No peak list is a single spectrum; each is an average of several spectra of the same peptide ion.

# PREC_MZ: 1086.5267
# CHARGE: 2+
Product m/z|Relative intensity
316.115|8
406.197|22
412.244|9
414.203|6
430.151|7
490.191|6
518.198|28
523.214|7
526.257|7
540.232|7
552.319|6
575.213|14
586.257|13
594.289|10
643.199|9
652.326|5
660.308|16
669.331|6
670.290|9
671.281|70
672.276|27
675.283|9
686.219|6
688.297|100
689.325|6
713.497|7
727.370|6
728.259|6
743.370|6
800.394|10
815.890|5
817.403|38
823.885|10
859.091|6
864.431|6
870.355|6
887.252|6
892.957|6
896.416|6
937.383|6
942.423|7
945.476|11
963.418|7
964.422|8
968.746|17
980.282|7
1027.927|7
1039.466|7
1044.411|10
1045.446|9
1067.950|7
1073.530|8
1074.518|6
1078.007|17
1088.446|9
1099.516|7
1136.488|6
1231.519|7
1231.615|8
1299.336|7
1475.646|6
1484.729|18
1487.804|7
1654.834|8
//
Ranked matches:
#1 NNSMAGIPSAGVQQPSGGISSGR (fairly high, 90%)
Chemical formula: C87H146N30O33S; Theoretical neutral mass: 2171.0389 Da; Cleavages seen: 8 of 22; Stretches of unproven order: N1-S3, M4-A5, P8-V12, P15-I19, S20-R23
Labelled peaks: 316.12 = b3; 406.20 = y4; 430.15 = b4-NH3; 518.20 = b5; 575.21 = b6; 660.31 = a7; 670.29 = b7-H2O; 671.28 = b7-NH3; 672.28 = b7-NH3 M+1; 688.30 = b7; 800.39 = y9-NH3; 817.40 = y9; 945.48 = y10; 1073.53 = y11; 1074.52 = y11 M+1; 1078.01 = p-NH3++; 1099.52 = b12; 1484.73 = y16; 1654.83 = y18

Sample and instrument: Sample: Zea mays. Spectra were acquired by CID fragmentation.